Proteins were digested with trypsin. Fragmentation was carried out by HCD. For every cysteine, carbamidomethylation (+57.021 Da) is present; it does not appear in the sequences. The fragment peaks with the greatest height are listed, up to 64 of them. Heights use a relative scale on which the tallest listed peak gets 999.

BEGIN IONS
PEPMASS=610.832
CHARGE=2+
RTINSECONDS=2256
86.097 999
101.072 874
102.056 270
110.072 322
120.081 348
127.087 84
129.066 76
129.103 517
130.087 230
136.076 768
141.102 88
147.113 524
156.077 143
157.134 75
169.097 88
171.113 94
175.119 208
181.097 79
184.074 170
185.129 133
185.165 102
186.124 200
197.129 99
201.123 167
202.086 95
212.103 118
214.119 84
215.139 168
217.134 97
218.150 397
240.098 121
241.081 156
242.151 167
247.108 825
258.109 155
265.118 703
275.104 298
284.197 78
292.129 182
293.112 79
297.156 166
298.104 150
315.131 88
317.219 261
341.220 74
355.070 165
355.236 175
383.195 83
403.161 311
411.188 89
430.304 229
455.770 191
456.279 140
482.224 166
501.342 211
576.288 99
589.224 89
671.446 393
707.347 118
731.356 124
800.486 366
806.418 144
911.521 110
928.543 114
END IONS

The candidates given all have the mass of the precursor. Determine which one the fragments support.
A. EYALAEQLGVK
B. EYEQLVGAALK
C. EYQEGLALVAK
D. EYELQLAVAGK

Answer: C, EYQEGLALVAK. How many b and y ions does each candidate match? 3 for A, 4 for B, 9 for C and 3 for D.

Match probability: 0.99
Labelled peaks:
  147.113 y1
  218.150 y2
  317.219 y3
  430.304 y4
  501.342 y5
  671.446 y7
  800.486 y8
  928.543 y9
  293.112 b2
  129.103 y1-18
  130.087 y1-17
  201.123 y2-17
  911.521 y9-17
  455.770 y9-18^2+
  275.104 b2-18
  403.161 b3-18
  589.224 b5-18
  102.056 a1
  265.118 a2
  157.134 internal LA-28
  171.113 internal GL
  185.129 internal LA
  240.098 internal QE-18
  242.151 internal GLA
  258.109 internal QE
  284.197 internal ALV
  292.129 internal YQ
  315.131 internal QEG
  355.236 internal GLAL
  86.097 imm. L/I
  101.072 imm. Q
  136.076 imm. Y